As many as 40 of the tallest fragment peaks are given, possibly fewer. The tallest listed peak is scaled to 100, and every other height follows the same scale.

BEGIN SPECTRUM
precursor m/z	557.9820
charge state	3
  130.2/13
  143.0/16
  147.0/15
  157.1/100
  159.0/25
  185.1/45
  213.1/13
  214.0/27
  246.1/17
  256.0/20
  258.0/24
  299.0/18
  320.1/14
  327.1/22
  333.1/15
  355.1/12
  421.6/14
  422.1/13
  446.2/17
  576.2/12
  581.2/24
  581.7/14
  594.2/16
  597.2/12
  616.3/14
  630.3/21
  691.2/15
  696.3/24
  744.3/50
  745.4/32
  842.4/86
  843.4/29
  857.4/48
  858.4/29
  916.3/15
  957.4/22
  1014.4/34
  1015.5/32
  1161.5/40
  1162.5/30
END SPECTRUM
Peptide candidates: {"AIAAAIFGDPEKLEVK": "very high, 99%"}
PTMs: none | Elemental formula: C77H126N18O23 | Cleavages seen: 11 of 15 | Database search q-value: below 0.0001 | Source protein: Na-Ca exchanger/integrin-beta4 (Tery_4754, Q10VL5) | Species: Trichodesmium erythraeum
Ion assignments:
y1: 147.0
a2: 157.1
b2: 185.1
y2: 246.1
b3: 256.0
y8³⁺: 320.1
b4: 327.1
y7²⁺: 421.6
y10²⁺: 581.2
y5: 616.3
a7: 630.3
y14²⁺: 744.3
y6: 745.4
y7: 842.4
y7 M+1: 843.4
y8: 957.4
y9: 1014.4
y10: 1161.5
y10 M+1: 1162.5

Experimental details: Species: Trichodesmium erythraeum IMS101. Conditions of this sample: strain: IMS101. Protease used: trypsin. Acquired on Orbitrap Fusion. Low-resolution MS/MS; allow 0.5 m/z on fragment masses.